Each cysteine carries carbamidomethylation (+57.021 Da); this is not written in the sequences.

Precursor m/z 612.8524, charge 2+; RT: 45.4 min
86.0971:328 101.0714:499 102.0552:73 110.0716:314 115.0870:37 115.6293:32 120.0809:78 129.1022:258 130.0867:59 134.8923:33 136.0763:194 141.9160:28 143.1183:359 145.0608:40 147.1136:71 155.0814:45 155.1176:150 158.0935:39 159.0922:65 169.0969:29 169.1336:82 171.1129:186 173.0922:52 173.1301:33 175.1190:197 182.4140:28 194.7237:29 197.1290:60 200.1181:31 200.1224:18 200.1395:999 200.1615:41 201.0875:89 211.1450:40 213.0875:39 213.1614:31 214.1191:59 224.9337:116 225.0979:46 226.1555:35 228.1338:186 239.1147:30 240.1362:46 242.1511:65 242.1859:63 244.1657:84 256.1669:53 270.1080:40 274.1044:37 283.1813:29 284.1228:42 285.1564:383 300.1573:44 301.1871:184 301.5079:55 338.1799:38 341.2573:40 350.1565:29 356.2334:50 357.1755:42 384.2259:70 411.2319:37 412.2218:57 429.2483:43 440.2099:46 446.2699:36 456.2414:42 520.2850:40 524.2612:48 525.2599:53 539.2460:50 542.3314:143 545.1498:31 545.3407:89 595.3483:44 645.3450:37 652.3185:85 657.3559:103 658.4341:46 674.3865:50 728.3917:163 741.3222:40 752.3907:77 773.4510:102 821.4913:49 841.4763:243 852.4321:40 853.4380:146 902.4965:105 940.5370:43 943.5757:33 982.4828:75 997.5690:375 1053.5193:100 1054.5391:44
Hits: {"(carb)-AIGVLADLQGPK": "very likely"}
Mods: carbamylation on the N-terminus; Elemental formula: C54H93N15O17; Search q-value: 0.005; Precursor neutral mass: 1223.690 Da
Annotation: 86.0971: immonium L/I | 101.0714: immonium Q | 129.1022: y1-H2O | 130.0867: y1-NH3 | 147.1136: y1 | 200.1395: a2 | 226.1555: y2-H2O | 228.1338: b2 | 244.1657: y2 | 285.1564: b3 | 300.1573: int(LAD) | 301.1871: y3 | 357.1755: int(DLQ) | 384.2259: b4 | 411.2319: y4-H2O | 412.2218: y4-NH3 | 429.2483: y4 | 542.3314: y5 | 657.3559: y6 | 728.3917: y7 | 841.4763: y8 | 940.5370: y9 | 997.5690: y10

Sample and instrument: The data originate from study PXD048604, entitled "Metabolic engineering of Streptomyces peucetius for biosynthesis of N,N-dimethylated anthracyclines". The origin of the sample is Streptomyces peucetius subsp. caesius. The sample was digested using trypsin. Fragmentation was carried out by HCD, with Q Exactive HF as the instrument.